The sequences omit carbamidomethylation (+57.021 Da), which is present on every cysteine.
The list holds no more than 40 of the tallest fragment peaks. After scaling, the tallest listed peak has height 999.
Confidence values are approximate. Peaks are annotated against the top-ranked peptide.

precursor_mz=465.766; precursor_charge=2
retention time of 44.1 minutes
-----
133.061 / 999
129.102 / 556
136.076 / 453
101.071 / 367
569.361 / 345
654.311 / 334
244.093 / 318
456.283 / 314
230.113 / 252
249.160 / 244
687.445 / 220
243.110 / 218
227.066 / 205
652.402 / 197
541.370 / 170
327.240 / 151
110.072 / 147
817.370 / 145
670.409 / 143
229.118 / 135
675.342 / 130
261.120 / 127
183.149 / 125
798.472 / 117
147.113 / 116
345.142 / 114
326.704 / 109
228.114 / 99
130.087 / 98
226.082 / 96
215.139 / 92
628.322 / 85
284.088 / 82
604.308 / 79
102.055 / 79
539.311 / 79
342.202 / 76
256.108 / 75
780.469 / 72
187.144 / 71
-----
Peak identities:
y1+ 133.061
y2+ 261.120
b3+ 327.240
b4+ 456.283
b5+ 569.361
b6+ 670.409
b7+ 798.472
y2-H2O+ 243.110
y2-NH3+ 244.093
y3-NH3+ 345.142
b6-H2O+ 652.402
b6-H2O++ 326.704
b7-H2O+ 780.469
a5+ 541.370
int. VEL 342.202
Imm-Q 101.071
Imm-E 102.055
Likeliest peptide: KVVELTQN
Probability: 99%
Other candidates: none
Mods: none
Theoretical neutral mass: 929.5182 Da
Share of listed intensity explained: 50%
Neutral mass: 929.517 Da

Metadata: Organism of origin: Saccharomyces cerevisiae. For digestion, trypsin was used. Spectra from Orbitrap Exploris 480.